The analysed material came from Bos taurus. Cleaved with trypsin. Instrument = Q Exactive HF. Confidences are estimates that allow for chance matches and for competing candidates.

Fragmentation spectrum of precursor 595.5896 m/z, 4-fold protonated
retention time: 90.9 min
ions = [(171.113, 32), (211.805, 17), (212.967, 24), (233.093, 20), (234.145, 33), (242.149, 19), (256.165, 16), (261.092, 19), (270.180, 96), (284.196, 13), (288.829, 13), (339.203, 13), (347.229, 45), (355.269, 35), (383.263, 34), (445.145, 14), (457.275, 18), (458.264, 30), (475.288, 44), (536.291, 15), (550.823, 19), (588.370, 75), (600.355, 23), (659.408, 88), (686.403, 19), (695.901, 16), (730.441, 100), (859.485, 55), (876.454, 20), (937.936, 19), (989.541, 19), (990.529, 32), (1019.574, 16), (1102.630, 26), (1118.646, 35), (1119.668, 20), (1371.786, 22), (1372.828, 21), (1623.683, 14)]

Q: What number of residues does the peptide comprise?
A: Residue count: 23.

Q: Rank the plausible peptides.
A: LGVIIDLAHVSVATMEAALQLSK, 99%

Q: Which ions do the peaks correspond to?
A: 171.113 b2; 233.093 internal TM; 234.145 y2; 242.149 internal LQ; 256.165 internal AAL; 261.092 internal ME; 270.180 b3; 347.229 y3; 355.269 a4; 383.263 b4; 457.275 y4-H2O; 458.264 y4-NH3; 475.288 y4; 550.823 b11-H2O²⁺; 588.370 y5; 600.355 b12-H2O²⁺; 659.408 y6; 686.403 b14-H2O²⁺; 730.441 y7; 859.485 y8; 990.529 y9; 1118.646 b11; 1371.786 b14-H2O

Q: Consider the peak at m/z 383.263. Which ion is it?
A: The ion at m/z 383.263 is b4, corresponding to the first 4 residues (LGVI), charge 1+.

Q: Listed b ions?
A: b2, b3, b4 and b11.